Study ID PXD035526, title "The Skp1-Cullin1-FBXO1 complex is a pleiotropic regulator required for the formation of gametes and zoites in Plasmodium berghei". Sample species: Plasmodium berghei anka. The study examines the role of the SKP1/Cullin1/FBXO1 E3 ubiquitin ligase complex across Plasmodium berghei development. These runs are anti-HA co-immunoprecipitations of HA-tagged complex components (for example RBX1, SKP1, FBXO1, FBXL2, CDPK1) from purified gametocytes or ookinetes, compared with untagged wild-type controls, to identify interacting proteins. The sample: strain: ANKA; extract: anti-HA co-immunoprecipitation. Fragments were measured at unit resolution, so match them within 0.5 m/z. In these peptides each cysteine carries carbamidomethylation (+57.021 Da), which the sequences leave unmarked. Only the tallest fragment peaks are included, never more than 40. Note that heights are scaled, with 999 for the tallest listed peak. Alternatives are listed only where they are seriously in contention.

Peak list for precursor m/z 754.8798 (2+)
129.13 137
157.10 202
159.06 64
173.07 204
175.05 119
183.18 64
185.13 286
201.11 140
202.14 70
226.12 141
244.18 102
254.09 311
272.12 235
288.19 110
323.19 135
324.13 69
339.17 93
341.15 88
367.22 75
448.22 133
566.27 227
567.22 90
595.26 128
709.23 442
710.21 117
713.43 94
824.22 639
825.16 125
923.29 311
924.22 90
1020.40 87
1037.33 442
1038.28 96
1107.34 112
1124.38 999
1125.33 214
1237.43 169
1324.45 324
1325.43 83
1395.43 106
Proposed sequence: IASLSNVDNFCIR (prob. 99%)
Calculated mass: 1507.7453 Da
Bond coverage: 12 of 12
Interpreted peaks:
mz,ion
157.10,a2 or y1-18
175.05,y1
185.13,b2
244.18,a3
254.09,b3-18
272.12,b3
288.19,y2
367.22,b4-18
448.22,y3
595.26,y4
709.23,y5
710.21,y5 M+1
824.22,y6
825.16,y6 M+1
923.29,y7
924.22,y7 M+1
1020.40,y8-17
1037.33,y8
1038.28,y8 M+1
1107.34,y9-17
1124.38,y9
1125.33,y9 M+1
1237.43,y10
1324.45,y11
1325.43,y11 M+1
1395.43,y12